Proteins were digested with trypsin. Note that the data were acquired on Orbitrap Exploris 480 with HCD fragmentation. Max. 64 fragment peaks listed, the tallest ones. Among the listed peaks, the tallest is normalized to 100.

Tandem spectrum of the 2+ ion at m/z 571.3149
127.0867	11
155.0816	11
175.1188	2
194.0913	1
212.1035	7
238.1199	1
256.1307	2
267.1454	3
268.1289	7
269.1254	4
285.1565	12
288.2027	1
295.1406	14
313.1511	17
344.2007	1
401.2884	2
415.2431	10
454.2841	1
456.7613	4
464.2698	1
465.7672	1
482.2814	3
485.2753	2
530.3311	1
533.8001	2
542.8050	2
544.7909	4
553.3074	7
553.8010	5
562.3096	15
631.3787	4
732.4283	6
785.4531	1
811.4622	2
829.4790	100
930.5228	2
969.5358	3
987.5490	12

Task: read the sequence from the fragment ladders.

The precursor's neutral mass is 1140.615 Da, given m/z 571.3149 and charge 2+.

Take water plus a proton (19.018) as the start and read the y series from the C-terminus:
y1 175.1188: +156.1010 = R
y2 288.2027: +113.0839 = L/I
y3 401.2884: +113.0857 = L/I
y4 530.3311: +129.0427 = E
y5 631.3787: +101.0476 = T
y6 732.4283: +101.0496 = T
y7 829.4790: +97.0507 = P
y8 930.5228: +101.0438 = T
y9 987.5490: +57.0262 = G
Delta mass, final y ion to intact peptide (MH+): 154.07 = a mass that would fit G + P

b-ion series, N-terminus onward, starting at 1.007 (a proton):
b2 155.0816: +154.0743 = a mass that would fit G + P
b3 212.1035: +57.0219 = G
b4 313.1511: +101.0476 = T

So far the sequence reads <154.0743>GTPTTELLR, with masses in place of the unread parts. Mass does not tell L from I, so L stands for either.

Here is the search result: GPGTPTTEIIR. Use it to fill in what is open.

GP weighs 154.074, for the gap of 154.0743.
Peptide mass: 1140.614 Da (calculated).

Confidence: 99%
Fragment assignments: [(175.1188, "y1"), (288.2027, "y2"), (401.2884, "y3"), (530.3311, "y4"), (631.3787, "y5"), (732.4283, "y6"), (829.4790, "y7"), (415.2431, "y7++"), (930.5228, "y8"), (465.7672, "y8++"), (987.5490, "y9"), (542.8050, "y10++"), (155.0816, "b2"), (212.1035, "b3"), (313.1511, "b4"), (811.4622, "y7-H2O"), (456.7613, "y8-H2O++"), (969.5358, "y9-H2O"), (485.2753, "y9-H2O++"), (533.8001, "y10-H2O++"), (194.0913, "b3-H2O"), (295.1406, "b4-H2O"), (127.0867, "a2"), (285.1565, "a4"), (562.3096, "precursor-H2O++"), (238.1199, "internal PGT-H2O"), (256.1307, "internal PGT")]